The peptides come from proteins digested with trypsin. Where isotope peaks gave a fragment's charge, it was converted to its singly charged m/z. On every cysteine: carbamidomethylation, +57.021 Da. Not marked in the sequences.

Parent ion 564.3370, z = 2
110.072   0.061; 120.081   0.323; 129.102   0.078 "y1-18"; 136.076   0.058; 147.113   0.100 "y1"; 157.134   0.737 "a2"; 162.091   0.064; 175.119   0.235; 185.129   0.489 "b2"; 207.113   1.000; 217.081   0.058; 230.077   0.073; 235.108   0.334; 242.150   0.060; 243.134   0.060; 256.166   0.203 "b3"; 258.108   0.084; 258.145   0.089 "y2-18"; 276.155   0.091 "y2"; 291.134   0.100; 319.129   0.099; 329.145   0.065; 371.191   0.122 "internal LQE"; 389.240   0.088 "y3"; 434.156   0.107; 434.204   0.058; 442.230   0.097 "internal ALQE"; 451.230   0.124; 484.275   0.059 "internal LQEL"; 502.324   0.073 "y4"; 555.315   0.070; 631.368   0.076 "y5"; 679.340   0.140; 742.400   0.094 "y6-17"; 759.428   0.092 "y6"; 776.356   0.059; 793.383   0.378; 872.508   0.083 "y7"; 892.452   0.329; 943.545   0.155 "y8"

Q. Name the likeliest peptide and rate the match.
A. ALALQELIEK (99%)

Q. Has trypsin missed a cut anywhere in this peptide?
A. No, none.

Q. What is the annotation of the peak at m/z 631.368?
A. m/z: 631.368 | Ion: y5 | Description: the last 5 residues (ELIEK), charge 1+

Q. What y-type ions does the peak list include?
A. y1, y2, y3, y4, y5, y6, y7 and y8.

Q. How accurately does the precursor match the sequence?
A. The error is -0.3 ppm, given a calculated m/z of 564.3372.